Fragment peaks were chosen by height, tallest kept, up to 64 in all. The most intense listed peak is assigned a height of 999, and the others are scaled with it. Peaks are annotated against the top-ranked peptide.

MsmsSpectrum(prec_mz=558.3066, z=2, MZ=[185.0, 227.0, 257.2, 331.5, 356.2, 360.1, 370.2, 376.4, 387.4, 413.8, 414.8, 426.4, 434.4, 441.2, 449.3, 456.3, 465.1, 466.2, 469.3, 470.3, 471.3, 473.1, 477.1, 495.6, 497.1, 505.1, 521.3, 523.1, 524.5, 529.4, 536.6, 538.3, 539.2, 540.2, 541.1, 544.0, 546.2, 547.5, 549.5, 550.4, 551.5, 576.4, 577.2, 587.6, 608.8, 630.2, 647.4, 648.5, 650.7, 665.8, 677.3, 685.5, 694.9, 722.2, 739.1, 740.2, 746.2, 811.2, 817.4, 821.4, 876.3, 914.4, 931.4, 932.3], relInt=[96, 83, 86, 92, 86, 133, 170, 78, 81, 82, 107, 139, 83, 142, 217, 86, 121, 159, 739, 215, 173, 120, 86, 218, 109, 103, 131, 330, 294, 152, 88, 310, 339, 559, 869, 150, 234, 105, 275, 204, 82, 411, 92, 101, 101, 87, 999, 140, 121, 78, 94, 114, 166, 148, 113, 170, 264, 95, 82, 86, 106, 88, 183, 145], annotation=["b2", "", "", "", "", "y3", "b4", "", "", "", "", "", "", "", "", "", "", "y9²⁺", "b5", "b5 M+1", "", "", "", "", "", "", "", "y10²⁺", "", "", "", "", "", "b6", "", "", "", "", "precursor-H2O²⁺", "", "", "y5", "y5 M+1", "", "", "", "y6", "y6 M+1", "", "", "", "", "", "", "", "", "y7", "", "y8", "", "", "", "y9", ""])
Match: ALNAVASENVK [0.99]
Elemental formula: C47H82N14O17
Explained intensity: 41%
Backbone bonds with an ion: 7 of 10
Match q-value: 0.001
Source protein: malate dehydrogenase (NADP(+)) (KP509_19G013200, A0A8T2SM15)
Position in protein: 226-236

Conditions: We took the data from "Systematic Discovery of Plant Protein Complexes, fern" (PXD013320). Organism(s): Ceratopteris richardii. Proteolysis was carried out with trypsin. For these measurements the instrument was Orbitrap Fusion. MS2 resolution: low (0.5 m/z tolerance).